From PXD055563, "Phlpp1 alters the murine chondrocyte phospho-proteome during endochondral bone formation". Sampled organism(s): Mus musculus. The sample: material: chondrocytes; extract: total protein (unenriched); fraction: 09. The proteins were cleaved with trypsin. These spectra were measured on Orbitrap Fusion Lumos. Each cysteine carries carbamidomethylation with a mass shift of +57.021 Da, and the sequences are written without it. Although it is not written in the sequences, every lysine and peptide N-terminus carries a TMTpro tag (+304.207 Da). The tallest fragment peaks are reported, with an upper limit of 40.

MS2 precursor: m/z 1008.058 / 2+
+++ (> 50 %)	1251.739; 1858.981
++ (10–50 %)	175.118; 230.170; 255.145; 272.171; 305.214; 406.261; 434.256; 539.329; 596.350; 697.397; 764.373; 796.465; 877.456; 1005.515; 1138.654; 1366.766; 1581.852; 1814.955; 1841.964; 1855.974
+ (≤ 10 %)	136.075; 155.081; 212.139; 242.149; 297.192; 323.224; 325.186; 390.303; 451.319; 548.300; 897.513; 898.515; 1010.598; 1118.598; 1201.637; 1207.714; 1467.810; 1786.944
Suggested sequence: ENTDIQLTVTGPGIPR, 99%
Modified residues: only the fixed ones; Theoretical neutral mass: 2014.1020 Da; Bonds covered: 13 of 15; Protein match: CD109 antigen (Cd109, Q8R422); Location: 1202-1217; Species: Mus musculus; Observed mass: 2014.101 Da; Order not fixed by the main ion series: P12-I14
Peaks accounted for: int. GP (155.081) | y1 (175.118) | int. IQ (242.149) | y2-17 (255.145) | y2 (272.171) | cleaved tag (305.214) | int. GPGI (325.186) | a1 (406.261) | b1 (434.256) | y5 (539.329) | b2 (548.300) | y6 (596.350) | y7 (697.397) | b4 (764.373) | y8 (796.465) | b5 (877.456) | y9 (897.513) | y9 isotope (898.515) | b6 (1005.515) | y10 (1010.598) | b7 (1118.598) | y11 (1138.654) | b8-18 (1201.637) | y12 (1251.739) | y13 (1366.766) | y14 (1467.810) | y15 (1581.852)